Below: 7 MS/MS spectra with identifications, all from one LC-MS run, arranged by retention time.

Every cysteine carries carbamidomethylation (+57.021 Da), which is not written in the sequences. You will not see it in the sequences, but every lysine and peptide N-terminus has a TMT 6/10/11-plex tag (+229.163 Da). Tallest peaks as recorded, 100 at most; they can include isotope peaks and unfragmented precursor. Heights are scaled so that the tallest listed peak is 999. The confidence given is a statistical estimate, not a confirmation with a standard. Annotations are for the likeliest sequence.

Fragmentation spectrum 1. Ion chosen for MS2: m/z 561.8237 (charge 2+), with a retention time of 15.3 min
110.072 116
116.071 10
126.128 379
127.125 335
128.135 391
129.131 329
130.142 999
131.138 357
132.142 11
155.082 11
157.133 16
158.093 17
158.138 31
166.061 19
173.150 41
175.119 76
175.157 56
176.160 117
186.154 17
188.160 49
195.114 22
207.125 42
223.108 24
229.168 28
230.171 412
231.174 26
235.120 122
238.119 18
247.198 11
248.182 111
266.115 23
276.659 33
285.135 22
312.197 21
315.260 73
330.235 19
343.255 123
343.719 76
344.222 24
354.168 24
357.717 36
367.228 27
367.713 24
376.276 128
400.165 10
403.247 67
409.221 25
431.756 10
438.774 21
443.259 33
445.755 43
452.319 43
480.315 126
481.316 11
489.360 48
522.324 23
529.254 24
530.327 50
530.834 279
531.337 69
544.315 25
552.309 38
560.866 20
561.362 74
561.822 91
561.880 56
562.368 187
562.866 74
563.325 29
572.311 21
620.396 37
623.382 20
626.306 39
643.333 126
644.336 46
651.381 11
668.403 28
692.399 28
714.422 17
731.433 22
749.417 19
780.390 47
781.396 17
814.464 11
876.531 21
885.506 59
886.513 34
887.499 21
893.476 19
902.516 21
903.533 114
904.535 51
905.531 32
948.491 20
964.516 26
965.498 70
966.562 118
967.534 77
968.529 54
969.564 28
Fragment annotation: 175.119 y1 | 409.221 y3 | 643.333 y5 | 780.390 y6 | 343.255 b1 | 480.315 b2 | 714.422 b4 | 357.717 b4^2 | 158.093 y1-NH3 | 529.254 y4-NH3 | 626.306 y5-NH3 | 315.260 a1 | 452.319 a2 | 561.822 parent^2 | 110.072 imm H | 230.171 whole tag | 126.128 tag reporter | 127.125 tag reporter | 128.135 tag reporter | 129.131 tag reporter | 130.142 tag reporter | 131.138 tag reporter | 132.142 tag reporter isotope | 231.174 whole tag isotope | 481.316 b2 isotope | 644.336 y5 isotope | 781.396 y6 isotope
ID: LHPHFSR [confident, 99%]
Share of listed intensity explained: 57%

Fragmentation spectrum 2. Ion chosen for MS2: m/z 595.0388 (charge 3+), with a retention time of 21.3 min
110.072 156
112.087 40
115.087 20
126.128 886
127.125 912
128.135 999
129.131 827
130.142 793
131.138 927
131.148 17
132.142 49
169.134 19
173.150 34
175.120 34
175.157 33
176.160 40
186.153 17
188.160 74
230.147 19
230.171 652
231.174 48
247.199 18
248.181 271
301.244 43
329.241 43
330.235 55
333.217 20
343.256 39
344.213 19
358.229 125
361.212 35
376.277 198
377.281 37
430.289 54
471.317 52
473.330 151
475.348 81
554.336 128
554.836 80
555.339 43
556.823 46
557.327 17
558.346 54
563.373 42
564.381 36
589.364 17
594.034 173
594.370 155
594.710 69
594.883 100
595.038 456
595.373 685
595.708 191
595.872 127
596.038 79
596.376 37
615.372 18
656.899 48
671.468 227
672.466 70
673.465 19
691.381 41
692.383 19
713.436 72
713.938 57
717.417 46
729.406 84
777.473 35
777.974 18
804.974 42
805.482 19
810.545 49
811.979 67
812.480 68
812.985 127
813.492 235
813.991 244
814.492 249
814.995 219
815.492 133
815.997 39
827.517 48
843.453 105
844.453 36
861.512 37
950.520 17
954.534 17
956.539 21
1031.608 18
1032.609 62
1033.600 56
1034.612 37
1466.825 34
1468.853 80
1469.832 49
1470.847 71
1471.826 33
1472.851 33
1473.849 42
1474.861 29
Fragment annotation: 376.277 y1 | 475.348 y2 | 671.468 y4 | 656.899 y10^2 | 713.436 y11^2 | 358.229 b1 | 471.317 b2 | 558.346 b3 | 615.372 b4 | 729.406 b5 | 843.453 b6 | 956.539 b7 | 556.823 b8^2 | 810.545 y5-NH3 | 330.235 a1 | 589.364 parent-NH3^3 | 595.038 parent^3 | 112.087 imm R-NH3 | 230.171 whole tag | 126.128 tag reporter | 127.125 tag reporter | 128.135 tag reporter | 129.131 tag reporter | 130.142 tag reporter | 131.138 tag reporter | 131.148 tag reporter | 132.142 tag reporter isotope | 231.174 whole tag isotope | 377.281 y1 isotope | 557.327 b8^2 isotope | 595.373 parent^3 isotope | 595.708 parent^3 2nd isotope | 596.038 parent^3 3rd isotope | 672.466 y4 isotope | 673.465 y4 2nd isotope | 713.938 y11^2 isotope | 844.453 b6 isotope
ID: QLSGNNIRPVVK [confident, 99%]
Share of listed intensity explained: 67%

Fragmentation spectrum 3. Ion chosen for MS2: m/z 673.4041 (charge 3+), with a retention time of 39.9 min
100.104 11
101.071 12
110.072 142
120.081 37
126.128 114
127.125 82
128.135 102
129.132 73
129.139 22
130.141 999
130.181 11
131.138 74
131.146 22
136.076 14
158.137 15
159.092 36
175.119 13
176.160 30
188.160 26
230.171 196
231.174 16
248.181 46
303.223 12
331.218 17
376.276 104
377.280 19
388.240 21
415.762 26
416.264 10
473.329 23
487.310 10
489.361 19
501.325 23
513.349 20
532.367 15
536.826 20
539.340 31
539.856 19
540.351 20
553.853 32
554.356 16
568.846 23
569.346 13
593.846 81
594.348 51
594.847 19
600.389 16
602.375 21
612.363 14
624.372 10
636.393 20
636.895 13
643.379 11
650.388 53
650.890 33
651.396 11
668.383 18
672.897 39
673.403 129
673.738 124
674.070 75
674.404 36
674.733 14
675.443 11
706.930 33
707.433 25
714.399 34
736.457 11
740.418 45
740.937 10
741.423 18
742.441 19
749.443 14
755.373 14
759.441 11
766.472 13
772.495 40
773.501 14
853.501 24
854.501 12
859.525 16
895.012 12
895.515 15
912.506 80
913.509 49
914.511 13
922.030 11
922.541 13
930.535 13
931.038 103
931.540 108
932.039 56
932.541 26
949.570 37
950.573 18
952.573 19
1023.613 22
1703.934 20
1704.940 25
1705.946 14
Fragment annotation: 376.276 y1 | 539.340 y2 | 668.383 y3 | 912.506 y5 | 759.441 y8^2 | 331.218 b1 | 388.240 b2 | 501.325 b3 | 602.375 b4 | 749.443 b5 | 553.853 b6^2 | 303.223 a1 | 473.329 a3 | 673.403 parent^3 | 120.081 imm F | 136.076 imm Y | 230.171 whole tag | 126.128 tag reporter | 127.125 tag reporter | 128.135 tag reporter | 129.132 tag reporter | 129.139 tag reporter | 130.141 tag reporter | 131.138 tag reporter | 131.146 tag reporter | 231.174 whole tag isotope | 377.280 y1 isotope | 554.356 b6^2 isotope | 673.738 parent^3 isotope | 674.070 parent^3 2nd isotope | 674.404 parent^3 3rd isotope | 913.509 y5 isotope | 914.511 y5 2nd isotope
ID: TGITFKPFEYK [confident, 99%]
Share of listed intensity explained: 60%

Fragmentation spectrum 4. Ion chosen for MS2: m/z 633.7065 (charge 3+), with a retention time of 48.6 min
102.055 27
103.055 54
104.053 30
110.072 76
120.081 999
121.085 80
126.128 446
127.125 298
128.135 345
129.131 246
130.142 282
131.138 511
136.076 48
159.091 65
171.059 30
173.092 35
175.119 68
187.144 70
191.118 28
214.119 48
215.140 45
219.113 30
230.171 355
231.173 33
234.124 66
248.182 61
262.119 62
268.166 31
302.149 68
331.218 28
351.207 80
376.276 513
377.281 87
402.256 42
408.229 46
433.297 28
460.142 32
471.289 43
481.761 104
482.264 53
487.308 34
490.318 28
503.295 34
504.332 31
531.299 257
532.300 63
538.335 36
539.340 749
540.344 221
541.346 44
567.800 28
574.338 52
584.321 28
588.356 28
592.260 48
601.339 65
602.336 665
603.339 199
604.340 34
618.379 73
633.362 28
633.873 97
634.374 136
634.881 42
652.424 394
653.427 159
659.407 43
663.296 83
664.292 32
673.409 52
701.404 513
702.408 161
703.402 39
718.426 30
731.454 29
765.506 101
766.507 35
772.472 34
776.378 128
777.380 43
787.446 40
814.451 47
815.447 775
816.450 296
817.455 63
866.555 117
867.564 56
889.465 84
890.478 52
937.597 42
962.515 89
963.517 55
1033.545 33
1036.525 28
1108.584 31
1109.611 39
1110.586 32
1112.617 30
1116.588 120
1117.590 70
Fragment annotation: 376.276 y1 | 539.340 y2 | 652.424 y3 | 765.506 y4 | 866.555 y5 | 937.597 y6 | 331.218 b1 | 402.256 b2 | 531.299 b3 | 602.336 b4 | 701.404 b5 | 815.447 b6 | 962.515 b7 | 1033.545 b8 | 584.321 b4-H2O | 1116.588 b9-H2O | 574.338 a4 | 673.409 a5 | 173.092 AT internal | 187.144 TL-CO internal | 191.118 FA-CO internal | 214.119 VN internal | 215.140 TL internal | 219.113 FA internal | 234.124 NF-CO internal | 262.119 NF internal | 102.055 imm E | 120.081 imm F | 136.076 imm Y | 230.171 whole tag | 126.128 tag reporter | 127.125 tag reporter | 128.135 tag reporter | 129.131 tag reporter | 130.142 tag reporter | 131.138 tag reporter | 121.085 imm F isotope | 231.173 whole tag isotope | 377.281 y1 isotope | 532.300 b3 isotope | 540.344 y2 isotope | 541.346 y2 2nd isotope | 603.339 b4 isotope | 604.340 b4 2nd isotope | 653.427 y3 isotope | 702.408 b5 isotope | 766.507 y4 isotope | 816.450 b6 isotope | 817.455 b6 2nd isotope | 867.564 y5 isotope | 963.517 b7 isotope | 1117.590 b9-H2O isotope
ID: TAEAVNFATLLYK [confident, 99%]
Share of listed intensity explained: 81%
Likely interfering peptide: SCDALLFMLNQK (3+, m/z 633.35): 504.332 y2 | 592.260 b3 | 618.379 y3 | 663.296 b4 | 776.378 b5 | 889.465 b6

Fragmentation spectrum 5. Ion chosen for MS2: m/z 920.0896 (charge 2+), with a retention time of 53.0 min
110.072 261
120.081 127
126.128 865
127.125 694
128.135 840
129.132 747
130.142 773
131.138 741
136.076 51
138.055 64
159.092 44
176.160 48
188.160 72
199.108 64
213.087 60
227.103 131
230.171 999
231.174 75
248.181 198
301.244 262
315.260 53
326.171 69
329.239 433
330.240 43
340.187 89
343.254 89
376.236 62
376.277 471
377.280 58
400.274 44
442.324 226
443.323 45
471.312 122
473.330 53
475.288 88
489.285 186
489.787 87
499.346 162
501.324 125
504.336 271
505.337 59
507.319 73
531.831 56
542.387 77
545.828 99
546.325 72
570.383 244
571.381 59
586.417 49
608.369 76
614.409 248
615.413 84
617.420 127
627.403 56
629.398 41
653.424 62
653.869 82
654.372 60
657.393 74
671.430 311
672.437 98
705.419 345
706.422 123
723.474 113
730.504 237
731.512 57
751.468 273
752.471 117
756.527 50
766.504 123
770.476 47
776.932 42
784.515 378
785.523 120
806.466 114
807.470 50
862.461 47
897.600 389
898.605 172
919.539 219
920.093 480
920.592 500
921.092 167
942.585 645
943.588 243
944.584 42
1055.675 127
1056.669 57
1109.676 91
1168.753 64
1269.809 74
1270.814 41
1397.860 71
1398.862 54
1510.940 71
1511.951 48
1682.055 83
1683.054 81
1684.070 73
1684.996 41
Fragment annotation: 376.277 y1 | 504.336 y2 | 617.420 y3 | 730.504 y4 | 942.585 y6 | 1055.675 y7 | 1168.753 y8 | 1269.809 y9 | 1397.860 y11 | 1510.940 y12 | 329.239 b1 | 442.324 b2 | 499.346 b3 | 570.383 b4 | 671.430 b5 | 784.515 b6 | 897.600 b7 | 1109.676 b9 | 653.424 b5-H2O | 766.504 b6-H2O | 301.244 a1 | 542.387 a4 | 920.093 parent^2 | 213.087 PD internal | 326.171 LPD internal | 230.171 whole tag | 126.128 tag reporter | 127.125 tag reporter | 128.135 tag reporter | 129.132 tag reporter | 130.142 tag reporter | 131.138 tag reporter | 231.174 whole tag isotope | 330.240 b1 isotope | 377.280 y1 isotope | 443.323 b2 isotope | 505.337 y2 isotope | 571.381 b4 isotope | 672.437 b5 isotope | 731.512 y4 isotope | 785.523 b6 isotope | 898.605 b7 isotope | 920.592 parent^2 isotope | 921.092 parent^2 2nd isotope | 943.588 y6 isotope | 944.584 y6 2nd isotope | 1056.669 y7 isotope | 1270.814 y9 isotope | 1398.862 y11 isotope | 1511.951 y12 isotope
ID: VLGATLLPDLIQK [confident, 99%]
Share of listed intensity explained: 73%

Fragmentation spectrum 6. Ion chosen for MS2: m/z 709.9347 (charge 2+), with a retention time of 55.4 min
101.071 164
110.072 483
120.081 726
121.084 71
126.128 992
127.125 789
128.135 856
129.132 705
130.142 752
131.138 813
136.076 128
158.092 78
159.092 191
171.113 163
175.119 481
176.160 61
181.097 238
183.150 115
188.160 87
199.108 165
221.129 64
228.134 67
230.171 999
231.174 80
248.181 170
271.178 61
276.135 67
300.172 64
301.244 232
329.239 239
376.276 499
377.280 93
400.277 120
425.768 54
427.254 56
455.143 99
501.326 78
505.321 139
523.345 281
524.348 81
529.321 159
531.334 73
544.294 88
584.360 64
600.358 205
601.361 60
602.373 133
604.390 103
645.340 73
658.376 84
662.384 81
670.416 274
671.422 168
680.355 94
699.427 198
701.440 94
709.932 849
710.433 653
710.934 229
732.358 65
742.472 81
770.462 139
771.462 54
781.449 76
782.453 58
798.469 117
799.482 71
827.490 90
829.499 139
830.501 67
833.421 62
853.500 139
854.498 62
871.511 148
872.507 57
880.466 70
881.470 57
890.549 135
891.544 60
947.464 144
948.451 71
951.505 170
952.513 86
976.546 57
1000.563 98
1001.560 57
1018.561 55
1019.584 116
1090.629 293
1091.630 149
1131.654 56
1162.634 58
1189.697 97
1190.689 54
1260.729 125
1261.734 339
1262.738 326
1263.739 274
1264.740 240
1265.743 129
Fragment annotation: 175.119 y1 | 890.549 y8 | 1019.584 y9 | 1090.629 y10 | 329.239 b1 | 400.277 b2 | 529.321 b3 | 600.358 b4 | 699.427 b5 | 770.462 b6 | 871.511 b7 | 1131.654 b9 | 158.092 y1-NH3 | 271.178 y2-NH3 | 531.334 y4-NH3 | 853.500 b7-H2O | 1000.563 b8-H2O | 301.244 a1 | 501.326 a3 | 742.472 a6 | 709.932 parent^2 | 120.081 imm F | 230.171 whole tag | 126.128 tag reporter | 127.125 tag reporter | 128.135 tag reporter | 129.132 tag reporter | 130.142 tag reporter | 131.138 tag reporter | 121.084 imm F isotope | 231.174 whole tag isotope | 601.361 b4 isotope | 710.433 parent^2 isotope | 710.934 parent^2 2nd isotope | 771.462 b6 isotope | 854.498 b7-H2O isotope | 872.507 b7 isotope | 891.544 y8 isotope | 1001.560 b8-H2O isotope | 1091.630 y10 isotope
ID: VAEAVATFLIR [confident, 99%]
Share of listed intensity explained: 61%

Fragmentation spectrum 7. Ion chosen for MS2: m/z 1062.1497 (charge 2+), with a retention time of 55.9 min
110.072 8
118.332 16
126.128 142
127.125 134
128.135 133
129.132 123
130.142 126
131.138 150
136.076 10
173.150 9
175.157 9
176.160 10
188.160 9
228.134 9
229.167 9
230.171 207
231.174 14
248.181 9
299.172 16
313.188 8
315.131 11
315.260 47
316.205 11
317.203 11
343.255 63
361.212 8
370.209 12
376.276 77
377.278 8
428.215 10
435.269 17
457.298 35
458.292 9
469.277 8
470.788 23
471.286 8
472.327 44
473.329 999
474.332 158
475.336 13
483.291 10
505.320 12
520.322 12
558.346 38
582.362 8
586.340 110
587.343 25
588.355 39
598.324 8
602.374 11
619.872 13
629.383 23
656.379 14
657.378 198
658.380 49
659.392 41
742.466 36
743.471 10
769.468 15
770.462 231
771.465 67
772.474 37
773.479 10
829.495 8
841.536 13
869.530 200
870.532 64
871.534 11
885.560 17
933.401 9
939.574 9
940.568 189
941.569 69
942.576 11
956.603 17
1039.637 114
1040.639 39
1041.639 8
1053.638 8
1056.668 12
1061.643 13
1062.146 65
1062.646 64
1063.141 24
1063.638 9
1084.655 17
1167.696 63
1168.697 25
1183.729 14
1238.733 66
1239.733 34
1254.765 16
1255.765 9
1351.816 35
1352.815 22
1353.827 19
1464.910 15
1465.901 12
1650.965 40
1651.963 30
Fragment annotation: 376.276 y1 | 473.329 y2 | 588.355 y3 | 659.392 y4 | 885.560 y6 | 956.603 y7 | 1084.655 y8 | 1183.729 y9 | 1254.765 y10 | 343.255 b1 | 457.298 b2 | 586.340 b3 | 657.378 b4 | 770.462 b5 | 869.530 b6 | 940.568 b7 | 1039.637 b8 | 1167.696 b9 | 1238.733 b10 | 1351.816 b11 | 1464.910 b12 | 1650.965 b14 | 939.574 y7-NH3 | 315.260 a1 | 558.346 a3 | 629.383 a4 | 742.466 a5 | 841.536 a6 | 1053.638 parent-NH3^2 | 1062.146 parent^2 | 228.134 VQ internal | 299.172 AVQ internal | 313.188 QAI internal | 315.131 NEA internal | 370.209 AVQA internal | 428.215 NEAI internal | 230.171 whole tag | 126.128 tag reporter | 127.125 tag reporter | 128.135 tag reporter | 129.132 tag reporter | 130.142 tag reporter | 131.138 tag reporter | 231.174 whole tag isotope | 377.278 y1 isotope | 474.332 y2 isotope | 475.336 y2 2nd isotope | 587.343 b3 isotope | 658.380 b4 isotope | 743.471 a5 isotope | 771.465 b5 isotope | 772.474 b5 2nd isotope | 773.479 b5 3rd isotope | 870.532 b6 isotope | 871.534 b6 2nd isotope | 941.569 b7 isotope | 942.576 b7 2nd isotope | 1040.639 b8 isotope | 1041.639 b8 2nd isotope | 1062.646 parent^2 isotope | 1063.141 parent^2 2nd isotope | 1063.638 parent^2 3rd isotope | 1168.697 b9 isotope | 1239.733 b10 isotope | 1255.765 y10 isotope | 1352.815 b11 isotope | 1353.827 b11 2nd isotope | 1465.901 b12 isotope | 1651.963 b14 isotope
ID: INEAIVAVQAIIADPK [confident, 99%]
Share of listed intensity explained: 93%

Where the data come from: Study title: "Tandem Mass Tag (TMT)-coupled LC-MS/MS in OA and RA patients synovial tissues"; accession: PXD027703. This sample is of Homo sapiens origin. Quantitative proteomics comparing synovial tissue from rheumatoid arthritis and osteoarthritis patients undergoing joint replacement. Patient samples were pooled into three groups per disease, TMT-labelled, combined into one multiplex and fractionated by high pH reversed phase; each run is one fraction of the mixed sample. Recorded for this sample: run type: fraction series; material: synovial tissue; mixed groups: rheumatoid arthritis pools and osteoarthritis pools; extract: high pH reversed-phase peptide fraction. Digestion of the proteins employed trypsin. Setup: Q Exactive, HCD.